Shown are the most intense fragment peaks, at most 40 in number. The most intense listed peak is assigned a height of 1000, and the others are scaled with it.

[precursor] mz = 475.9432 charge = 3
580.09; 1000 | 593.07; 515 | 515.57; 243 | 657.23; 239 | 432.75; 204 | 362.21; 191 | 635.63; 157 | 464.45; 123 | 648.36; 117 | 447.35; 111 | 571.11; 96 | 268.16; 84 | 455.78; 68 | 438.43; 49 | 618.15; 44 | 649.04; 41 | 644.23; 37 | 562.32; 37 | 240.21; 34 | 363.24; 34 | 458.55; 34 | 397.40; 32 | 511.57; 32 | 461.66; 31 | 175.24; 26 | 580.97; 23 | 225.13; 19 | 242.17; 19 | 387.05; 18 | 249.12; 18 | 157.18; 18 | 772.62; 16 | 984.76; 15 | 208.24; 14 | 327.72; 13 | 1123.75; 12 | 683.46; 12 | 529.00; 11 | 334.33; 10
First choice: (+26)-IQETRPLSATKR 0.70
Identified fragments: 175.24 -> y1; 240.21 -> a2; 268.16 -> b2; 397.40 -> b3; 432.75 -> b7^2; 455.78 -> y8-H2O^2; 515.57 -> y9^2; 571.11 -> y10-H2O^2; 580.09 -> y10^2; 644.23 -> y11^2; 1123.75 -> b10

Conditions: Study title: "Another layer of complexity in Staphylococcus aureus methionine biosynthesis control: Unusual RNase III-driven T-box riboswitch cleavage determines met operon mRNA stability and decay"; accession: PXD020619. Biological source: Staphylococcus aureus subsp. aureus str. Newman. Experimental condition: strain: Newman; material: cells; medium: chemically defined medium without methionine; treatment: methionine addition after methionine deprivation; dose: 10 mM methionine. Digested with trypsin. MS2 resolution: low (0.5 m/z tolerance).